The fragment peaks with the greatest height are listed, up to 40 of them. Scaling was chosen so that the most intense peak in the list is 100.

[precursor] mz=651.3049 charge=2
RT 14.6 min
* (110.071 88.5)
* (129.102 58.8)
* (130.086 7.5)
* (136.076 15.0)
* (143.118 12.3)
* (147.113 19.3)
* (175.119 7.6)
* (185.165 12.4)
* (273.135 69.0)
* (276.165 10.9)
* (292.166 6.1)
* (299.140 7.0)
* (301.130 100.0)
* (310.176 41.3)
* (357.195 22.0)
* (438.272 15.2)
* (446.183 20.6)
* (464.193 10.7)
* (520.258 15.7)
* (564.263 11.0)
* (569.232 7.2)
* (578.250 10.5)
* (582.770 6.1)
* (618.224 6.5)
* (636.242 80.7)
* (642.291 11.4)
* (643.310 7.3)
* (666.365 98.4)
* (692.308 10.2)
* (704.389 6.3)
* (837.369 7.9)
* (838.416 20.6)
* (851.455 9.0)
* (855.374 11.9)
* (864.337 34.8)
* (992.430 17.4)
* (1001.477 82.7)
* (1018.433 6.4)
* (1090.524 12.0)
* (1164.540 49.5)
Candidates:
#1 HYYGDPMKYK, almost certain
Mods: none; Molecular formula: C61H84N14O16S; Calculated monoisotopic mass: 1300.5910 Da; Error: +3.2 ppm; Protein match: Peptidoglycan-binding lysin domain protein (Celly_0179, F0RGI9); Residues: 90-99
Marked peaks:
- 110.071: imm H
- 129.102: y1-H2O
- 130.086: y1-NH3
- 136.076: imm Y
- 147.113: y1
- 273.135: a2
- 292.166: y2-H2O
- 301.130: b2
- 310.176: y2
- 357.195: PMK internal
- 438.272: y3
- 446.183: b3-H2O
- 464.193: b3
- 520.258: PMKY internal
- 578.250: b9^2+
- 582.770: y9^2+
- 636.242: b5
- 666.365: y5
- 838.416: y7
- 864.337: b7
- 992.430: b8
- 1001.477: y8
- 1164.540: y9

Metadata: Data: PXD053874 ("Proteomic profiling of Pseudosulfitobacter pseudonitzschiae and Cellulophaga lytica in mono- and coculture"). Species in the dataset: Cellulophaga lytica and Pseudosulfitobacter pseudonitzschiae. Experimental condition: material: cells from agar colonies; medium: RMAR agar (1.2% agar). Proteins were proteolysed with trypsin. The measurements used Orbitrap Exploris 480 as the mass spectrometer and HCD for fragmentation.